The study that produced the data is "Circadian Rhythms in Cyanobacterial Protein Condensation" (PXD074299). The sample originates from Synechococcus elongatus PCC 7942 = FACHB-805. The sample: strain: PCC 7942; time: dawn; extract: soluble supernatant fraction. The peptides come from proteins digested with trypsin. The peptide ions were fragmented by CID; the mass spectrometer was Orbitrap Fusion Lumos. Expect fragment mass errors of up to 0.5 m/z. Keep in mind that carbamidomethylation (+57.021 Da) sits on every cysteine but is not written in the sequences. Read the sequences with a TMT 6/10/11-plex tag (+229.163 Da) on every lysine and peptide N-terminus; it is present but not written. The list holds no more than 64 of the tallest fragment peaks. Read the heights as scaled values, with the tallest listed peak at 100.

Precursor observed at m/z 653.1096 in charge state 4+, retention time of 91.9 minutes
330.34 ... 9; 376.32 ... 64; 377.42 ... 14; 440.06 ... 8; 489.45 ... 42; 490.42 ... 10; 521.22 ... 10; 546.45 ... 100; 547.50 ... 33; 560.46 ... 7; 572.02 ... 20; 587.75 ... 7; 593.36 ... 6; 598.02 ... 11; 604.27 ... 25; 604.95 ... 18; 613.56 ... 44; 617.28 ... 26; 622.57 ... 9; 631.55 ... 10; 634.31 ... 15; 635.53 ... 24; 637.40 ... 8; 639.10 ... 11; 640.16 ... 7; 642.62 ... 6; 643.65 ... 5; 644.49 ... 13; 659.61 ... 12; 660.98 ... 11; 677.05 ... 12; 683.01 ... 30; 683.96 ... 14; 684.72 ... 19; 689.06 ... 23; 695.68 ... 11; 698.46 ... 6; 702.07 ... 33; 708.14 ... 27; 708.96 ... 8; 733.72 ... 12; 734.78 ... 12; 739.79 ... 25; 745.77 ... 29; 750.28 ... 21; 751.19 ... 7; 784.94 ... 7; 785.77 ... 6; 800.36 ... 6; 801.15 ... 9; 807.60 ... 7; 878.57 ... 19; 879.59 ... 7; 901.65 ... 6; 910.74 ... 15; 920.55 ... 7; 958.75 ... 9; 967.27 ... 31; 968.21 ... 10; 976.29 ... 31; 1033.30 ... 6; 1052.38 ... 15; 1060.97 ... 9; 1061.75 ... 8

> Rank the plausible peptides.
ADIDYAYTTATTTYGILGIK
Posterior probability: 99%

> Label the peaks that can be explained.
376.32: y1
489.45: y2
546.45: y3
659.61: y4
330.34: y4²⁺
598.02: y9²⁺
784.94: y13²⁺
644.49: b4
807.60: b5
878.57: b6
976.29: b16²⁺
1060.97: b18²⁺
642.62: y4-NH3
800.36: b13-H2O²⁺
910.74: b15-H2O²⁺
967.27: b16-H2O²⁺
377.42: y1 iso1
490.42: y2 iso1
547.50: y3 iso1
879.59: b6 iso1

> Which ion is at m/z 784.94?
At m/z 784.94: y13²⁺, corresponding to the last 13 residues (TTATTTYGILGIK), charge 2+.

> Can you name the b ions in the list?
b4, b5, b6, b16 and b18.

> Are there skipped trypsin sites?
Missed sites: 0.